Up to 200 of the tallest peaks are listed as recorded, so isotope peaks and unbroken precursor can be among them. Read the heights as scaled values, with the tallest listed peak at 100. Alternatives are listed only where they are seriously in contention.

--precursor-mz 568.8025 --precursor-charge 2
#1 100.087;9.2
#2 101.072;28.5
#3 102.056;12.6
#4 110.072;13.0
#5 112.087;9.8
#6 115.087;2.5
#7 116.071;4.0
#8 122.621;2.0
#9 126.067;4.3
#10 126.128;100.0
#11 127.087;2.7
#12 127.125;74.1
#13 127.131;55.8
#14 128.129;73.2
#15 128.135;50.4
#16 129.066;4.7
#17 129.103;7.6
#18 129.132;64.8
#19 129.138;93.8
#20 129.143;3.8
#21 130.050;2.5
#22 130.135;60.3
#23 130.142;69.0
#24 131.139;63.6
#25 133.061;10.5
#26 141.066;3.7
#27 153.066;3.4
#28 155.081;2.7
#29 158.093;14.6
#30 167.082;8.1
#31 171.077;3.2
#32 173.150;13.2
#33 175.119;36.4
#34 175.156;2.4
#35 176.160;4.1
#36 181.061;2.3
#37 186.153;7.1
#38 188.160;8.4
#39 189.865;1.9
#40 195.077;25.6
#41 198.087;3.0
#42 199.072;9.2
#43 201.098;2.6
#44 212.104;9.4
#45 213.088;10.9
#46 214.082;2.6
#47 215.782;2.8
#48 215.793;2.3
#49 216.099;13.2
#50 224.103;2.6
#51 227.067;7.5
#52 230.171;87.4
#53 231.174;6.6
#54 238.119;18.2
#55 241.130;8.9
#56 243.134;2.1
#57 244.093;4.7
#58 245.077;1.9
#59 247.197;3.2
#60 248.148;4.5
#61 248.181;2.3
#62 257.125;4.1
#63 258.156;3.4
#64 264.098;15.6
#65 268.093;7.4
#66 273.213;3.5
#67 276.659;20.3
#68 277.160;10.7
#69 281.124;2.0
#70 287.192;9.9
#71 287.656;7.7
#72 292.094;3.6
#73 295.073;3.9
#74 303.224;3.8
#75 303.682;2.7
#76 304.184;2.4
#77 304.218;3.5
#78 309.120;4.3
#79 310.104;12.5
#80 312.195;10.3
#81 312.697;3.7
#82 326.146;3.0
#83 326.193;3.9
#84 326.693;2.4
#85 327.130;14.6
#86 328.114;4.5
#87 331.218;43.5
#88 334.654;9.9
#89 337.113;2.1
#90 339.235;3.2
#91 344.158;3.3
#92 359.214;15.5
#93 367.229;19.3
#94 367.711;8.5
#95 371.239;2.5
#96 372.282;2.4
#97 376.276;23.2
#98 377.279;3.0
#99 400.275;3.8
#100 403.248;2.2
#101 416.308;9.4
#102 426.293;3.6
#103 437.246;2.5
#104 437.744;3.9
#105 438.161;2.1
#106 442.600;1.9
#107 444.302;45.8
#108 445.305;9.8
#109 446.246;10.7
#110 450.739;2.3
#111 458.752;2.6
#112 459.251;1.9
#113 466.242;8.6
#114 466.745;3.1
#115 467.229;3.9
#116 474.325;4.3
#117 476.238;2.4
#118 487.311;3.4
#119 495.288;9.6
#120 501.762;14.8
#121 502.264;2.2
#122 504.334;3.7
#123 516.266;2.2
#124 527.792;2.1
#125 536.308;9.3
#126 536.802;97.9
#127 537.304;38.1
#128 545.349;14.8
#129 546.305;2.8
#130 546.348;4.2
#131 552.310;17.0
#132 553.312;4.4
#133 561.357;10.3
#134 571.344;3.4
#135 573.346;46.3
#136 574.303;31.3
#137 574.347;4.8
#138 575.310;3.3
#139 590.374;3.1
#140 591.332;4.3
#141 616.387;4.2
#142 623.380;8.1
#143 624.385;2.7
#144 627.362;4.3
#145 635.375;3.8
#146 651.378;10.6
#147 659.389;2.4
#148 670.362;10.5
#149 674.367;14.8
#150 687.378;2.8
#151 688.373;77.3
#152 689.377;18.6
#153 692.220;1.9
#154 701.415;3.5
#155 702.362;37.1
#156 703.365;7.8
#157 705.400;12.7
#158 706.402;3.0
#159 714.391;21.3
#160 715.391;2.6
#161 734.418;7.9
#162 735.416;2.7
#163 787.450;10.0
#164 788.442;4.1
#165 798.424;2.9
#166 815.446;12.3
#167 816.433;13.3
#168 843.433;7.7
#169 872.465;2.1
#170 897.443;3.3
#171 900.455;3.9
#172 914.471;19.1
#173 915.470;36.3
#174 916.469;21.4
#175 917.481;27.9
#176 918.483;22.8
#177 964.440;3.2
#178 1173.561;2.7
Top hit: [TMT6plex]-ESQQLM[Oxidation]R, 90%
Modified residues: a TMT 6/10/11-plex tag on the N-terminus and oxidation on M6; Chemical formula: C43[13C]4H82N13[15N]O16S; Intensity explained: 53%; Bond coverage: 6 of 6; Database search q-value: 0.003; Stretches of unproven order: none
Fragment annotation: 175.119 -> y1 +R | 359.214 -> b1 +[TMT6plex]-E | 446.246 -> b2 +S | 574.303 -> b3 +Q | 702.362 -> b4 +Q | 815.446 -> b5 +L | 158.093 -> y1-NH3 | 258.156 -> y2-CH4SO | 371.239 -> y3-CH4SO | 627.362 -> y5-CH4SO | 714.391 -> y6-CH4SO | 798.424 -> b5-NH3 | 331.218 -> a1 | 546.305 -> a3 | 674.367 -> a4 | 787.450 -> a5 | 536.802 -> precursor-CH4SO++ | 101.072 -> imm(Q) | 102.056 -> imm(E) | 112.087 -> imm(R-NH3) | 230.171 -> intact tag | 126.128 -> reporter ion | 127.125 -> reporter ion | 127.131 -> reporter ion | 128.129 -> reporter ion | 128.135 -> reporter ion | 129.132 -> reporter ion | 129.138 -> reporter ion | 129.143 -> reporter ion | 130.135 -> reporter ion | 130.142 -> reporter ion | 131.139 -> reporter ion | 231.174 -> intact tag 13C | 537.304 -> precursor-CH4SO++ 13C | 575.310 -> b3 13C | 703.365 -> b4 13C | 715.391 -> y6-CH4SO 13C

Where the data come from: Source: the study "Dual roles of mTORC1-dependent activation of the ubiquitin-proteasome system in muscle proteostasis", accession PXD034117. The biological source of the sample is Mus musculus. Sample details: material: skeletal muscle. Proteolysis: trypsin. Instrument of acquisition: Q Exactive HF.